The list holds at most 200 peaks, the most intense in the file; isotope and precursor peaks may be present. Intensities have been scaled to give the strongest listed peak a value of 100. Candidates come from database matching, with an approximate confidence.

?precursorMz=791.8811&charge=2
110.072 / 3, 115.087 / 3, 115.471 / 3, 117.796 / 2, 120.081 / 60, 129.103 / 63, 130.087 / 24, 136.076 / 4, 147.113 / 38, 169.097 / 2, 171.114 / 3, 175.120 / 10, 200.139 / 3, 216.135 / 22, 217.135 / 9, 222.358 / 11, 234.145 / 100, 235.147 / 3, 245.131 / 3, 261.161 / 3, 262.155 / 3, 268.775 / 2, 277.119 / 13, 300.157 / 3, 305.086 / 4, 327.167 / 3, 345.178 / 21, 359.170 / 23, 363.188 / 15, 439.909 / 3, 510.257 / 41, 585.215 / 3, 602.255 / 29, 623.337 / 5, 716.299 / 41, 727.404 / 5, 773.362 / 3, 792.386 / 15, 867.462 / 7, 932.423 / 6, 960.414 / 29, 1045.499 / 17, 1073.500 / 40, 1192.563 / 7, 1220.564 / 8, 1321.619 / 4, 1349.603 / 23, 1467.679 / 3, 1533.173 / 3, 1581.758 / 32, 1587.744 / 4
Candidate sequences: no reliable match
Measured neutral mass: 1581.748 Da

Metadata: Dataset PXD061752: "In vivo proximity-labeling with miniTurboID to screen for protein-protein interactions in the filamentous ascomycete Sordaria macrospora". The sample was sourced from Sordaria macrospora. Experimental condition: material: mycelium, biotin affinity-enriched proteins; medium: Biomalt maize medium. enzyme=trypsin. MS/MS acquired on Q Exactive HF. Fragment peaks have been charge-reduced to 1+ wherever their charge could be determined.